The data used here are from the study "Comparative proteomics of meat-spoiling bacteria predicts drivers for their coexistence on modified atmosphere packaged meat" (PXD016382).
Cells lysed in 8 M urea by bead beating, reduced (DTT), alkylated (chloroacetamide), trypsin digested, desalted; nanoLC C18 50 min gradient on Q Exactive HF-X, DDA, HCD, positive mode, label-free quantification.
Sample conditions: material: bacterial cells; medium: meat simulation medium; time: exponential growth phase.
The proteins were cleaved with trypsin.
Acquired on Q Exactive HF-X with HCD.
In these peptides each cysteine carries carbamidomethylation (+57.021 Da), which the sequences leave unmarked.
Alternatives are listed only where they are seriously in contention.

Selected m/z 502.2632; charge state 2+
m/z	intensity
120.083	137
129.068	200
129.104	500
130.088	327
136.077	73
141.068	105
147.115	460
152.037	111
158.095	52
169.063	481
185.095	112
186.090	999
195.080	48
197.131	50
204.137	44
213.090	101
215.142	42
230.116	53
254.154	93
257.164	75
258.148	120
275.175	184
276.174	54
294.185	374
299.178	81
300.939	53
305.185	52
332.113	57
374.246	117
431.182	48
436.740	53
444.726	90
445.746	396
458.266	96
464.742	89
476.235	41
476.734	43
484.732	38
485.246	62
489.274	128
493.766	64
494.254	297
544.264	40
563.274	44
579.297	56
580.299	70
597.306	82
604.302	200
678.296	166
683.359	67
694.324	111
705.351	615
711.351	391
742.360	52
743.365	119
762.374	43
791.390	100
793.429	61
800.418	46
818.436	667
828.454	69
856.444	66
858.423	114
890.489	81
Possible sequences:
1) GQLTDDVQK [99%]
Chemical formula: C41H70N12O17 | Calculated mass: 1002.4982 Da | Error: +13.6 ppm | Intensity explained: 54% | Bonds covered: 7 of 8 | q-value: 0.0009 | Measured neutral mass: 1002.512 Da | Residues whose order the peaks leave open: G1-Q2
Annotated peaks:
m/z 129.104: y1-H2O
m/z 130.088: y1-NH3
m/z 147.115: y1
m/z 158.095: a2
m/z 169.063: b2-NH3
m/z 186.090: b2
m/z 197.131: int LT-H2O
m/z 215.142: int LT
m/z 257.164: y2-H2O
m/z 258.148: y2-NH3
m/z 275.175: y2
m/z 299.178: b3
m/z 332.113: int TDD
m/z 374.246: y3
m/z 431.182: int TDDV
m/z 464.742: y8-H2O^2+
m/z 489.274: y4
m/z 604.302: y5
m/z 705.351: y6
m/z 818.436: y7